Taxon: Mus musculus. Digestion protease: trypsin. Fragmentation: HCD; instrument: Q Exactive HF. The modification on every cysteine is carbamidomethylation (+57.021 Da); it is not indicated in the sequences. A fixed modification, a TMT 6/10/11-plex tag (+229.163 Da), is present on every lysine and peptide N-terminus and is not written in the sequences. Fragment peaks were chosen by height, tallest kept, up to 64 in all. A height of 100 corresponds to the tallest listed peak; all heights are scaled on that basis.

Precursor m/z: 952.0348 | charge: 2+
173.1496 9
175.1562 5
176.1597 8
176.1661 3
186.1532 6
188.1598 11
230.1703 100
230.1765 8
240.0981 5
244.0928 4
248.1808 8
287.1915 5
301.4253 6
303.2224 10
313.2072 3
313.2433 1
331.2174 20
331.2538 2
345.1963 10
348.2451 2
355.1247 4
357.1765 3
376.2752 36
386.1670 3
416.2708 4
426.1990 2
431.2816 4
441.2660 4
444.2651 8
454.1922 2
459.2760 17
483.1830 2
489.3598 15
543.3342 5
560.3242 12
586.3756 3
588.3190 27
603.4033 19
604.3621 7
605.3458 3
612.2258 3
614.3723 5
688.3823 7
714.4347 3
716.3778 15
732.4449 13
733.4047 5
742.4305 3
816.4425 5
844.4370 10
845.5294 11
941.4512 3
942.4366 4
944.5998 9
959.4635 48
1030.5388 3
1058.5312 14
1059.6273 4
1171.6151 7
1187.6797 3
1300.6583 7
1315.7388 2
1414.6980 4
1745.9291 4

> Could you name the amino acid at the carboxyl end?
Lysine, K.

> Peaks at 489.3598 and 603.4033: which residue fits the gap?
The match is asparagine (N): gap 114.0435, residue mass 114.0429.

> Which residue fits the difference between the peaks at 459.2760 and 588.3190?
Gap of 129.0430 observed, consistent with residue mass 129.0426 for glutamate (E).

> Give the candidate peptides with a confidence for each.
TQEQQDVLENLK
P(correct): 0.99
Runners-up: none close

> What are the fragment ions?
tag ion	230.17
b6	959.46
y1	376.28
b3	588.32
b1	331.22
y3	603.40
b2	459.28
y2	489.36
b4	716.38
b7	1058.53
y4	732.44
a3	560.32
y5	845.53
a1	303.22
b5	844.44
y6	944.60
b9	1300.66
b8	1171.62
a4	688.38
a5	816.44
b10	1414.70
y7	1059.63
QD internal	244.09
b2-H2O	441.27
b6-NH3	942.44
a2	431.28
LEN internal	357.18
y4-H2O	714.43
y8	1187.68
b6-H2O	941.45
a7	1030.54
y3-NH3	586.38
QEQ internal	386.17
y9	1315.74
Further peaks fit a co-eluting peptide: DVVAQESLLDGGNK (2+), giving b2 444.27, b3 543.33, y4 604.36, b4 614.37, b5 742.43